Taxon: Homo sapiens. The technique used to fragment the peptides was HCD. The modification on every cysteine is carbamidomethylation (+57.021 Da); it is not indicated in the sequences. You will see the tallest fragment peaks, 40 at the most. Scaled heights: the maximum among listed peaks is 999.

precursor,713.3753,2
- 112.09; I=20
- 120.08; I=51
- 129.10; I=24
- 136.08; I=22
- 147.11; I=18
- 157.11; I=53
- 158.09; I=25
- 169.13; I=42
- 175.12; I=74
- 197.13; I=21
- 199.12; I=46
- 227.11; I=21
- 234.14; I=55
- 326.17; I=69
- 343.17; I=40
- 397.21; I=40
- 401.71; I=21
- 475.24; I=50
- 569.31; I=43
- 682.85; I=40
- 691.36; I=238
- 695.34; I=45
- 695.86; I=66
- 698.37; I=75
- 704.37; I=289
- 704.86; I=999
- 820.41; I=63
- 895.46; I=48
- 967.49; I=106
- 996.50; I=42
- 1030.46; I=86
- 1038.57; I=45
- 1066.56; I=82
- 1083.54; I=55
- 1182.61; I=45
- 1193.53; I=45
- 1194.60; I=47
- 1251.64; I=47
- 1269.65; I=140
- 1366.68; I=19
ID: RSVSTSTTFVQGR - 99%
Intensity explained: 70% | Bonds covered: 10 of 12 | From protein: DnaJ homolog subfamily B member 2 (DNAJB2, P25686) | Protein positions: 165-177 | Species: Homo sapiens
Labelled peaks:
175.12: y1
895.46: y8
996.50: y9
1083.54: y10
1182.61: y11
1269.65: y12
820.41: b8
967.49: b9
1066.56: b10
1194.60: b11
1251.64: b12
157.11: y1-H2O
158.09: y1-NH3
343.17: y3-NH3
227.11: b2-NH3
401.71: b8-H2O²⁺
475.24: b9-H2O²⁺
1038.57: a10
704.37: precursor-H2O²⁺
704.86: precursor-NH3²⁺
112.09: imm. R-NH3
120.08: imm. F